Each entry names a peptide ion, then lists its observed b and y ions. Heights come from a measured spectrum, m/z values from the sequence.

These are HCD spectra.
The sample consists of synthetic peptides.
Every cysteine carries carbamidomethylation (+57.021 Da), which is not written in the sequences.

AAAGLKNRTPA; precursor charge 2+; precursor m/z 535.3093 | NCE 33
143.081/44 b2; 187.108/47 y2; 214.119/10 b3; 271.140/31 b4; 288.155/6 y3;
343.701/14 y6++; 384.224/13 b5; 391.735/14 b8++; 400.243/8 y7++; 428.754/49 y8++;
442.259/27 b9++; 444.257/8 y4; 464.272/100 y9++; 490.785/6 b10++; 499.791/69 y10++;
558.299/52 y5; 686.394/72 y6; 782.463/7 b8; 799.478/17 y7; 856.500/48 y8;
883.511/19 b9; 927.537/34 y9; 998.574/5 y10

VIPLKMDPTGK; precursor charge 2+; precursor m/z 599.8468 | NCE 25
213.160/8 b2; 402.235/11 y4; 493.771/100 y9++; 550.313/2 y10++; 648.302/2 y6;
776.397/3 y7; 797.459/4 b7; 889.481/2 y8; 986.534/21 y9

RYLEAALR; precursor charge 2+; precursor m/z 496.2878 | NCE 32
175.119/100 y1; 288.203/3 y2; 317.171/4 b5++; 320.172/5 b2; 359.240/2 y3;
430.277/33 y4; 433.256/3 b3; 559.320/17 y5; 562.298/31 b4; 633.336/36 b5;
672.404/37 y6; 704.373/85 b6; 817.457/51 b7; 835.467/74 y7

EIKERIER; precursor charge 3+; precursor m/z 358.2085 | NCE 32
175.119/21 y1; 287.177/18 y4++; 304.162/10 y2; 351.698/47 y5++; 415.746/100 y6++;
417.246/15 y3; 449.753/2 b7++; 472.288/12 y7++; 500.271/2 b4; 656.373/4 b5

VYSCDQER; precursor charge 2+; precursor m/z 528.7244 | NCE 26
175.119/3 y1; 263.139/18 b2; 350.171/2 b3; 397.659/7 y6++; 432.220/3 y3;
479.190/8 y7++; 547.247/7 y4; 707.278/12 y5; 794.310/100 y6; 957.373/16 y7

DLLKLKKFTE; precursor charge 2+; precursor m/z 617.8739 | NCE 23
148.060/31 y1; 229.118/40 b2; 249.108/31 y2; 342.202/25 b3; 396.177/14 y3;
420.289/5 b7++; 447.276/29 y7++; 470.297/8 b4; 493.823/14 b8++; 503.818/49 y8++;
524.271/23 y4; 544.347/100 b9++; 560.360/53 y9++; 583.381/20 b5; 652.366/28 y5;
711.476/17 b6; 765.451/41 y6; 839.571/13 b7; 893.545/38 y7; 986.640/18 b8;
1006.630/10 y8

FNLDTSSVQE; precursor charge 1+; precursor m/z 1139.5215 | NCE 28
262.119/100 b2; 276.119/86 y2; 375.203/51 b3; 462.219/22 y4; 490.230/86 b4;
549.251/22 y5; 591.277/68 b5; 650.299/22 y6; 678.309/40 b6; 765.341/44 b7;
864.410/53 b8; 878.410/6 y8; 992.468/16 b9

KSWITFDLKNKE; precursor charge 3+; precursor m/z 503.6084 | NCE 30
148.060/25 y1; 216.134/8 b2; 259.650/5 y4++; 276.155/9 y2; 308.676/4 b5++;
316.192/100 y5++; 373.706/9 y6++; 390.198/27 y3; 402.214/6 b3; 447.240/12 y7++;
497.764/19 y8++; 515.298/19 b4; 518.293/33 y4; 554.306/19 y9++; 616.345/16 b5;
617.335/8 b10++; 631.377/20 y5; 647.346/16 y10++; 681.382/5 b11++; 690.862/44 y11++;
746.404/28 y6; 763.414/3 b6; 878.441/24 b7; 893.473/15 y7; 991.525/2 b8;
994.520/27 y8; 1107.604/10 y9

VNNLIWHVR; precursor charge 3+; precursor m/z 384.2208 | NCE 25
175.119/10 y1; 206.127/4 y3++; 214.119/16 b2; 274.187/13 y2; 299.166/14 y4++;
328.162/5 b3; 355.708/13 y5++; 411.246/36 y3; 412.250/17 y6++; 441.246/2 b4;
469.272/18 y7++; 526.293/33 y8++; 597.326/100 y4; 710.410/63 y5; 823.494/15 y6;
877.468/1 b7

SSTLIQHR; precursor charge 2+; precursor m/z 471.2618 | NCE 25
175.071/20 b2; 175.119/37 y1; 276.119/18 b3; 312.178/20 y2; 333.706/22 y5++;
384.230/93 y6++; 389.203/25 b4; 427.746/30 y7++; 440.236/70 y3; 553.320/100 y4;
666.405/48 y5; 767.452/45 y6

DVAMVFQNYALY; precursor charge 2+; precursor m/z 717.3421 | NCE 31
182.081/100 y1; 215.103/47 b2; 286.140/84 b3; 295.165/53 y2; 417.180/46 b4;
516.249/30 b5; 663.317/9 b6; 791.376/5 b7; 905.419/19 b8; 1068.482/18 b9;
1139.519/9 b10; 1252.603/3 b11

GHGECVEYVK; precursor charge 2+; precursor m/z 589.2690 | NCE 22
147.113/17 y1; 195.088/91 b2; 246.181/8 y2; 252.109/8 b3; 381.152/8 b4;
409.245/12 y3; 466.682/7 b8++; 516.216/3 b9++; 538.287/4 y4; 541.182/2 b5;
560.758/18 y9++; 637.356/2 y5; 640.251/4 b6; 769.293/13 b7; 797.386/9 y6;
926.429/8 y7; 932.357/12 b8; 983.450/100 y8; 1031.425/18 b9

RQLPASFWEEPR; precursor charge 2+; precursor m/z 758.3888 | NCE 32
175.119/13 y1; 272.172/100 y2; 401.214/13 y3; 800.441/7 b7; 1115.563/13 b9;
1118.526/13 y9; 1244.606/47 b10; 1359.669/7 y11